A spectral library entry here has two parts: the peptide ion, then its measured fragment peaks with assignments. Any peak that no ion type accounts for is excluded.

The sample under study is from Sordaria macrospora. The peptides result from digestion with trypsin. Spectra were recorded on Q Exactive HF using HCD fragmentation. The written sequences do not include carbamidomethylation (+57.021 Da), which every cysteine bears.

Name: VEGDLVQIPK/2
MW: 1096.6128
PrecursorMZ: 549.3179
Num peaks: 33
84.045 8 immonium E-H2O
84.081 14 immonium K-NH3
86.097 44 immonium L/I
88.040 3 immonium D
101.072 3 immonium Q
102.056 15 immonium E
129.103 15 y1-H2O
130.087 4 y1-NH3
147.113 12 y1
201.124 100 a2
213.161 3 internal LV
226.155 8 y2-H2O
228.135 13 internal VQ
229.119 36 b2
242.150 4 internal QI
244.166 58 y2
284.089 3 internal EGD-H2O
286.140 18 b3
302.097 7 internal EGD
339.201 2 internal QIP
341.219 14 internal LVQ
357.252 13 y3
385.208 16 internal GDLV
401.164 2 b4
415.183 3 internal EGDL
456.244 3 internal DLVQ
485.306 9 y4
496.241 9 b5-H2O
514.257 2 b5
584.378 11 y5
697.457 4 y6
869.508 30 y8
998.542 7 y9
Conf.: secure, 99%

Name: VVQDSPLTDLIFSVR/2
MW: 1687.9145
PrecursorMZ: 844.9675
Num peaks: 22
120.081 7 immonium F
171.150 47 a2
175.119 15 y1
199.144 19 b2
211.145 4 internal PL
228.134 9 internal VQ
244.093 30 internal QD
313.114 6 internal QDS-H2O
327.203 6 b3
331.125 20 internal QDS
361.218 6 y3
442.229 5 b4
508.287 15 y4
621.372 7 y5
734.452 26 y6
849.481 20 y7
950.534 30 y8
1063.616 7 y9
1160.669 100 y10
1247.707 34 y11
1362.718 37 y12
1473.746 6 y13-NH3
Conf.: secure, 99%

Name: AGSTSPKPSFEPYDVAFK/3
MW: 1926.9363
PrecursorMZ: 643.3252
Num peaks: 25
136.076 27 immonium Y
147.113 25 y1
198.089 6 b3-H2O
216.100 14 b3
294.183 36 y2
299.134 6 b4-H2O
313.187 5 internal SPK
332.162 6 internal PSF
365.219 26 y3
376.151 51 internal PYD
386.169 6 b5-H2O
461.206 18 internal PSFE
464.290 20 y4
475.223 15 internal PYDV
546.258 24 internal PYDVA
557.312 7 internal PKPSF
579.316 20 y5
686.353 24 internal PKPSFE
693.330 5 internal PYDVAF
742.383 30 y6
839.431 100 y7
950.473 6 y8-H2O
968.477 7 y8
1089.533 6 b11
1299.631 36 y11
Conf.: probable, 90%

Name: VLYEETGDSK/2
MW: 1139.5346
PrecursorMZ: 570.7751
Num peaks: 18
84.081 6 immonium K-NH3
86.097 69 immonium L/I
129.102 6 y1-H2O
136.076 50 immonium Y
185.165 100 a2
213.160 33 b2
216.134 4 y2-H2O
234.145 27 y2
265.118 15 internal YE-CO
293.113 12 internal YE
349.174 3 y3
406.193 17 y4
507.246 23 y5
618.275 6 y6-H2O
636.286 25 y6
747.312 12 y7-H2O
765.323 24 y7
928.393 52 y8
Conf.: secure, 99%